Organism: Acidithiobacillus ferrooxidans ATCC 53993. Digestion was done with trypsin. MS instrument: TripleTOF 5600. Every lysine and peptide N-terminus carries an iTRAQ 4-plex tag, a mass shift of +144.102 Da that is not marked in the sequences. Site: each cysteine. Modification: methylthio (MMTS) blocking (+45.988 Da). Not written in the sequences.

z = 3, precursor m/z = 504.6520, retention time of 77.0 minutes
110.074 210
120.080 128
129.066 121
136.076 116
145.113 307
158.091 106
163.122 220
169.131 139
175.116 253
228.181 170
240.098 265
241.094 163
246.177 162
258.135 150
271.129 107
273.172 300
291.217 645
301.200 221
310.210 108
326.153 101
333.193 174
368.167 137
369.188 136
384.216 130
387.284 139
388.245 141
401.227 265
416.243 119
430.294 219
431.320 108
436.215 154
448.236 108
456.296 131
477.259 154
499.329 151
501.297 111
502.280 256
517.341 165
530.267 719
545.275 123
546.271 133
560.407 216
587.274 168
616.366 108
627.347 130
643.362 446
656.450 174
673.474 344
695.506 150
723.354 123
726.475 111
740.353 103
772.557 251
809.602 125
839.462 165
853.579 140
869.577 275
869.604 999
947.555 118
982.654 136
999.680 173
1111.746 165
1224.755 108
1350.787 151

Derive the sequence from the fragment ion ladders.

Precursor at m/z 504.6520 and 3+, hence neutral mass 1510.934 Da.

y ladder, read from the C-terminal end, beginning with water plus a proton (19.018):
y1 175.116: +156.098 = R
y3 560.407: +385.291 = possibly K(+144.10) + L/I (order not shown)
y4 673.474: +113.067 = L/I
y5 772.557: +99.083 = V
y6 869.604: +97.047 = P
y8 1111.746: +242.142 = possibly E + L/I (order not shown)
Step from the last y ion to MH+: 400.20 = an unassigned stretch

Stepping through the b ions from the N-terminus, beginning from a proton (1.007):
b1 273.172: +272.165 = Q with the terminal +144.10
b2 401.227: +128.055 = Q
b3 530.267: +129.040 = E
b4 643.362: +113.095 = L/I

Combined: QQELPVL{385.291}R. These steps give only the mass of each gap. L stands for leucine or isoleucine, which have the same mass.

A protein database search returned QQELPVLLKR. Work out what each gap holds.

LK[iTRAQ4plex] accounts for the 385.291 gap (calc. 385.281).
The whole peptide comes to 1510.944 Da, against 1510.934 measured.

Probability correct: 99%
What each peak is: 869.604: y6; 530.267: b3; 643.362: b4; 673.474: y4; 273.172: b1; 401.227: b2; 502.280: a3; 175.116: y1; 772.557: y5; 430.294: y2-NH3; 560.407: y3; 656.450: y4-NH3; 839.462: b6; 1111.746: y8; 158.091: y1-NH3